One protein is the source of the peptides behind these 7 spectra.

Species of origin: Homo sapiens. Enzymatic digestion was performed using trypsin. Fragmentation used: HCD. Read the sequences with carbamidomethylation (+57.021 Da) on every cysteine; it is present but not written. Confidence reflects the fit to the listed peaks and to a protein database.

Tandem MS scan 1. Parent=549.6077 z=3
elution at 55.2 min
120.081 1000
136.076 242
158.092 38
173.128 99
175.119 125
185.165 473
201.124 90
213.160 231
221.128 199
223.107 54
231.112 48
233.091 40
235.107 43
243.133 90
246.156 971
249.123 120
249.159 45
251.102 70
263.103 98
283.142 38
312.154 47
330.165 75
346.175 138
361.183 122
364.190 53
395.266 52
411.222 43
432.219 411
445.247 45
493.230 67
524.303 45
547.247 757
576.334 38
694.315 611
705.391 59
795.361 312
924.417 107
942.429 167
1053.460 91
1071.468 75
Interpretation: VLYSLEFTFDADAR, confident, 99%
Interpreted peaks: 120.08 [imm F] | 136.08 [imm Y] | 158.09 [y1-NH3] | 173.13 [int. SL-CO] | 175.12 [y1] | 185.17 [a2] | 201.12 [int. SL] | 213.16 [b2] | 221.13 [int. FT-CO] | 223.11 [int. YS-CO] | 231.11 [int. FT-H2O] | 233.09 [int. YS-H2O] | 235.11 [int. FD-CO] | 243.13 [int. LE] | 246.16 [y2] | 249.12 [int. FT] | 251.10 [int. YS] | 263.10 [int. FD] | 312.15 [int. SLE-H2O] | 330.17 [int. SLE] | 361.18 [y3] | 432.22 [y4] | 445.25 [b4-H2O] | 493.23 [int. YSLE] | 547.25 [y5] | 576.33 [b5] | 694.32 [y6] | 795.36 [y7] | 924.42 [y8-H2O] | 942.43 [y8] | 1053.46 [y9-H2O] | 1071.47 [y9]

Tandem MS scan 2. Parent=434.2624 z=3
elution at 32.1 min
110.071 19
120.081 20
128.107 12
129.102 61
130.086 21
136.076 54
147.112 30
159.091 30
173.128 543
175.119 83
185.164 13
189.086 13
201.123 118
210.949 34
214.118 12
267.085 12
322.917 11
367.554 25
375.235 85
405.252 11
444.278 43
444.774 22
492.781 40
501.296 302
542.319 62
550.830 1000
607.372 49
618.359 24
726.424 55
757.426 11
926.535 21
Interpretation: SLVNIRKDSLR, confident, 99%
Interpreted peaks: 173.13 [a2] | 175.12 [y1] | 201.12 [b2] | 214.12 [int. VN] | 367.55 [y9(3+)] | 375.24 [y3] | 405.25 [y10(3+)] | 444.28 [y7(2+)] | 492.78 [y8-NH3(2+)] | 501.30 [y8(2+)] | 542.32 [y9-NH3(2+)] | 550.83 [y9(2+)] | 607.37 [y10(2+)] | 618.36 [y5] | 757.43 [y6-NH3] | 926.54 [b8]

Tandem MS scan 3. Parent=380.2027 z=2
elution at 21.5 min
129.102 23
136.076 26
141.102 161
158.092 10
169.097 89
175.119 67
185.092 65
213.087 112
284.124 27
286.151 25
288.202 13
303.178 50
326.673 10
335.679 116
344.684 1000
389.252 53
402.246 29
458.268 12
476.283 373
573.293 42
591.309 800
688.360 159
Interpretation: APDSTLR, confident, 99%
Interpreted peaks: 141.10 [a2] | 158.09 [y1-NH3] | 169.10 [b2] | 175.12 [y1] | 185.09 [int. PD-CO] | 213.09 [int. PD] | 284.12 [b3] | 288.20 [y2] | 335.68 [y6-H2O(2+)] | 344.68 [y6(2+)] | 389.25 [y3] | 458.27 [y4-H2O] | 476.28 [y4] | 573.29 [y5-H2O] | 591.31 [y5] | 688.36 [y6]

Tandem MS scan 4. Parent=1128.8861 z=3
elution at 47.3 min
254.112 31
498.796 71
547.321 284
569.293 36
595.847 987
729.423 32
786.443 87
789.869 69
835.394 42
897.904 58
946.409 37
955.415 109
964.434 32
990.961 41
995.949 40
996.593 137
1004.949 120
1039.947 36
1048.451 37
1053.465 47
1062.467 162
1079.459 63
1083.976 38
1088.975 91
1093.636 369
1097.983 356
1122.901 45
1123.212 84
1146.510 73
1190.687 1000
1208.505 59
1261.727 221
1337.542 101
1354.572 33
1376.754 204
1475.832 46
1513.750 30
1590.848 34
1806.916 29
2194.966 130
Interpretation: SPSSPIHEEDEEKLSEDVDAPPPLGGAELALR, confident, 99%
Interpreted peaks: 254.11 [b3-H2O] | 498.80 [y10(2+)] | 547.32 [y11(2+)] | 569.29 [b6] | 595.85 [y12(2+)] | 729.42 [y7] | 786.44 [y8] | 789.87 [b14(2+)] | 835.39 [b8] | 897.90 [b16(2+)] | 955.42 [b17(2+)] | 964.43 [b9] | 995.95 [b18-H2O(2+)] | 996.59 [y10] | 1004.95 [b18(2+)] | 1053.47 [b19-H2O(2+)] | 1062.47 [b19(2+)] | 1079.46 [b10] | 1088.98 [b20-H2O(2+)] | 1093.64 [y11] | 1097.98 [b20(2+)] | 1123.21 [p-NH3(3+)] | 1146.51 [b21(2+)] | 1190.69 [y12] | 1208.51 [b11] | 1261.73 [y13] | 1337.54 [b12] | 1376.75 [y14] | 1475.83 [y15] | 1513.75 [y28(2+)] | 1590.85 [y16] | 1806.92 [y18] | 2194.97 [b20]

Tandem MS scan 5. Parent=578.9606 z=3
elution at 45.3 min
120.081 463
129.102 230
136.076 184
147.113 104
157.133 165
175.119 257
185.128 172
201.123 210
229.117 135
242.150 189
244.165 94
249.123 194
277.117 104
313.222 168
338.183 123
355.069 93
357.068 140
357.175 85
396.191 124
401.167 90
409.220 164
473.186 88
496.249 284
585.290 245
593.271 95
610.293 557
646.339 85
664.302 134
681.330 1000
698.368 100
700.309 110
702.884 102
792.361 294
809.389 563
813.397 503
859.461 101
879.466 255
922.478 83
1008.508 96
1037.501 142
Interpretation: IAGVEDIDIQANSAYR, confident, 99%
Interpreted peaks: 136.08 [imm Y] | 157.13 [a2] | 175.12 [y1] | 185.13 [b2] | 201.12 [int. VE-CO] | 229.12 [int. VE] | 242.15 [b3] | 338.18 [y2] | 357.18 [int. DIQ] | 396.19 [y7-H2O(2+)] | 401.17 [int. GVED] | 409.22 [y3] | 473.19 [int. EDID] | 496.25 [y4] | 585.29 [b6] | 593.27 [y5-NH3] | 610.29 [y5] | 664.30 [y6-NH3] | 681.33 [y6] | 698.37 [b7] | 792.36 [y7-NH3] | 809.39 [y7] | 813.40 [b8] | 922.48 [y8] | 1037.50 [y9]

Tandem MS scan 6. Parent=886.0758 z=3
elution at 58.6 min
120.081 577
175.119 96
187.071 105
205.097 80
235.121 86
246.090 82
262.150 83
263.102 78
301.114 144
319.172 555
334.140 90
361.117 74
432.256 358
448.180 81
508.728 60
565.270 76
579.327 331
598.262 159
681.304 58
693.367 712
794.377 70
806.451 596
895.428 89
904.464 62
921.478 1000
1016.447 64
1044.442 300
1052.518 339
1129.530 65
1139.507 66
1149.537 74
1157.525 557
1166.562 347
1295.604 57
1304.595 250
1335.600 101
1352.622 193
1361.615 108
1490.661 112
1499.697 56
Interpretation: FDTPHPEGYLFGENMDLNFLGSR, confident, 99%
Interpreted peaks: 120.08 [imm F] | 175.12 [y1] | 187.07 [int. EG] | 205.10 [int. FG] | 235.12 [int. PH] | 246.09 [int. NM] | 262.15 [y2] | 263.10 [b2] | 301.11 [int. GEN] | 319.17 [y3] | 334.14 [int. FGE] | 361.12 [int. NMD] | 432.26 [y4] | 448.18 [int. FGEN] | 579.33 [y5] | 598.26 [b5] | 693.37 [y6] | 806.45 [y7] | 921.48 [y8] | 1016.45 [a9] | 1044.44 [b9] | 1052.52 [y9] | 1129.53 [a10] | 1139.51 [b10-H2O] | 1149.54 [y10-NH3] | 1157.53 [b10] | 1166.56 [y10] | 1295.60 [y11] | 1304.60 [b11] | 1335.60 [y12-NH3] | 1352.62 [y12] | 1361.62 [b12] | 1490.66 [b13] | 1499.70 [y13]

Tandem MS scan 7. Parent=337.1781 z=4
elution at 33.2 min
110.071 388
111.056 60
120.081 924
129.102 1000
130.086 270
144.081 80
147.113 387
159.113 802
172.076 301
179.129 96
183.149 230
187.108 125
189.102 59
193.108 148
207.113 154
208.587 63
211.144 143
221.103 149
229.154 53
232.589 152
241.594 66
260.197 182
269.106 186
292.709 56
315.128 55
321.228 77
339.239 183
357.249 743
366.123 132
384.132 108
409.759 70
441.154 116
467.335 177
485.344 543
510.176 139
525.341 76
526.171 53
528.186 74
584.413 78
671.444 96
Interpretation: HMDGSFSVKPLK, confident, 99%
Interpreted peaks: 110.07 [imm H] | 120.08 [imm F] | 129.10 [y1-H2O] | 130.09 [y1-NH3] | 147.11 [y1] | 159.11 [int. SV-CO] | 179.13 [y3(2+)] | 183.15 [int. PL-CO] | 187.11 [int. SV] | 211.14 [int. PL] | 260.20 [y2] | 269.11 [b2] | 292.71 [y5(2+)] | 339.24 [y3-H2O] | 357.25 [y3] | 366.12 [b3-H2O] | 384.13 [b3] | 409.76 [y7(2+)] | 441.15 [b4] | 467.34 [y4-H2O] | 485.34 [y4] | 510.18 [b5-H2O] | 528.19 [b5] | 584.41 [y5] | 671.44 [y6]

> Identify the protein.
E3 ubiquitin-protein ligase MGRN1 (MGRN1, O60291).

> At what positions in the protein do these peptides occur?
IAGVEDIDIQANSAYR (9-24), FDTPHPEGYLFGENMDLNFLGSR (44-66), SLVNIRKDSLR (86-96), VLYSLEFTFDADAR (116-129), HMDGSFSVKPLK (227-238), APDSTLR (450-456), SPSSPIHEEDEEKLSEDVDAPPPLGGAELALR (457-488).

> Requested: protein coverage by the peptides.
The covered part amounts to 115 of 552 residues (21%).